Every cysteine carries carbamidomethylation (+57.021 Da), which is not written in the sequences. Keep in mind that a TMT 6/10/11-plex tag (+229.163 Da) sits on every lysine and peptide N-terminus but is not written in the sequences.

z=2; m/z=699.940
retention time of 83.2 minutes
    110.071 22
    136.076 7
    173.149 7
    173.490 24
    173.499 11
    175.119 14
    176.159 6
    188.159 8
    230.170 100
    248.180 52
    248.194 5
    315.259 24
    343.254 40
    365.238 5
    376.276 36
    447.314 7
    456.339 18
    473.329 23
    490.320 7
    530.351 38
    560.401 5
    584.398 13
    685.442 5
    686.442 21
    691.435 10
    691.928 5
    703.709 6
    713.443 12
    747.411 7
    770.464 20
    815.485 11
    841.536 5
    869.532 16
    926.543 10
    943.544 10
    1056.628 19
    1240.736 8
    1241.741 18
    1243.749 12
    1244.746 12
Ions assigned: 376.276 is y1 +K | 473.329 is y2 +P | 530.351 is y3 +G | 686.442 is y5 +GV | 815.485 is y6 +E | 943.544 is y7 +Q | 1056.628 is y8 +L | 343.254 is b1 +I | 456.339 is b2 +L | 584.398 is b3 +Q | 713.443 is b4 +E | 770.464 is b5 +G | 869.532 is b6 +V | 315.259 is a1 | 685.442 is a4 | 841.536 is a6 | 230.170 is intact tag
Suggested sequence: ILQEGVGPK (confident)
Formula: C58[13C]8H113N13[15N]2O17; Theoretical neutral mass: 1397.8648 Da; Share of listed intensity explained: 60%; Order not shown by the fragments: none

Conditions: The sample was obtained from Sus scrofa domesticus. The study asks how low cumulative doses of doxorubicin affect the myocardium of pigs with pre-existing left ventricular pressure overload from aortic banding. Sixteen pigs were split into control, doxorubicin, banding and banding plus doxorubicin groups, and the heart tissue was analysed by TMT10plex quantitative proteomics, with groups mixed within each multiplex run. Recorded for this sample: strain: Large White; material: myocardial tissue. The digest was prepared with trypsin. Acquisition details: instrument Orbitrap Fusion, fragmentation HCD.